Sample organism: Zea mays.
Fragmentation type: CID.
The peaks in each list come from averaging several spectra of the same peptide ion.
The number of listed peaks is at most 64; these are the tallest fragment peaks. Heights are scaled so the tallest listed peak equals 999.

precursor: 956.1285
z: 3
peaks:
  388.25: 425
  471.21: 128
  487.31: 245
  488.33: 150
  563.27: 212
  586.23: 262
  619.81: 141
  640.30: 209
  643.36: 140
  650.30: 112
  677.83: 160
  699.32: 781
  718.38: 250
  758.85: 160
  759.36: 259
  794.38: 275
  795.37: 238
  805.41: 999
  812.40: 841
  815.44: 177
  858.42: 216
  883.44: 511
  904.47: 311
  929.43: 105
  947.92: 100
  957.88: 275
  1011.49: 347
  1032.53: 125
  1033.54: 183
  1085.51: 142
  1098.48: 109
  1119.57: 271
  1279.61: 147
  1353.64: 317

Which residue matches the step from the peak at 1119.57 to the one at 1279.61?
The interval measures 160.04 and matches cysteine (C) with carbamidomethylation, residue mass 160.03.

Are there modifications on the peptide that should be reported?
Yes, namely carbamidomethylation on C16 and carbamidomethylation on C21.

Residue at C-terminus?
It is lysine (K).

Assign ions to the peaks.
y3 = 388.25, y4 = 487.31, y6 = 718.38, y7 = 805.41, y8 = 904.47, y9 = 1032.53, y10 = 1119.57, y11 = 1279.61, y11 2+ = 640.30, b6 = 586.23, b7 = 699.32, b8 = 812.40, b9 = 883.44, b10 = 1011.49, b13 = 1353.64, b8-H2O = 794.38, b8-NH3 = 795.37, int QNLD = 471.21

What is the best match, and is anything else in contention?
PSASNEILAQNLDYAC[Carbamidomethyl]SQVSC[Carbamidomethyl]AVIQK, 0.99